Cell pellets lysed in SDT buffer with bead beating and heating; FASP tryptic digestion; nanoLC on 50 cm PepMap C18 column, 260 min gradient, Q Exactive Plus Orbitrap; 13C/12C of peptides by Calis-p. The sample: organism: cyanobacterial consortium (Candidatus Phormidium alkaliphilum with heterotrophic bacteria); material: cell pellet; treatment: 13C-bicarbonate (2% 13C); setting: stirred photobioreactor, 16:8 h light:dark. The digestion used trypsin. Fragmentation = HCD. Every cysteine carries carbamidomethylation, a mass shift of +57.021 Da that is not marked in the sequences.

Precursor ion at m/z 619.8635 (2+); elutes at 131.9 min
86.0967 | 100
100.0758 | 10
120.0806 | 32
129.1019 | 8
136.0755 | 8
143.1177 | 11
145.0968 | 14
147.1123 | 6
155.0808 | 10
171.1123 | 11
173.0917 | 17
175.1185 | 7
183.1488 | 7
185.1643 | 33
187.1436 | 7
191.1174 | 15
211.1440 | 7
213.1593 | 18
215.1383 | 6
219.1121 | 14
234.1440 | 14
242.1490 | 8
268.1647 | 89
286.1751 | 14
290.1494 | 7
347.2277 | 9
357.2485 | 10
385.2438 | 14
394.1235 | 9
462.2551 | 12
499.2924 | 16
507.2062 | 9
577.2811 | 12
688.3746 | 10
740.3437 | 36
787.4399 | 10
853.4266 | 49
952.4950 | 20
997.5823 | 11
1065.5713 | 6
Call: GIAPLVQQLSGR [probable, 90%]
Modifications: none | Calculated monoisotopic mass: 1237.7143 Da | Share of listed intensity explained: 26% | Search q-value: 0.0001 | Observed mass: 1237.712 Da | Residues whose order the peaks leave open: G1-I2, P4-L5, Q7-G11
What each peak is: immonium L/I = 86.0967, a2+ = 143.1177, b2+ = 171.1123, y1+ = 175.1185, b3+ = 242.1490, y9++ = 499.2924, y6+ = 688.3746, y7+ = 787.4399, y9+ = 997.5823
Likely also present: ATLVIYDDLSK (2+, m/z 619.33): y1+ = 147.1123, b2+ = 173.0917, y2+ = 234.1440, b3+ = 286.1751, y3+ = 347.2277, b4+ = 385.2438, y4+ = 462.2551, y5+ = 577.2811, y6+ = 740.3437, y7+ = 853.4266, y8+ = 952.4950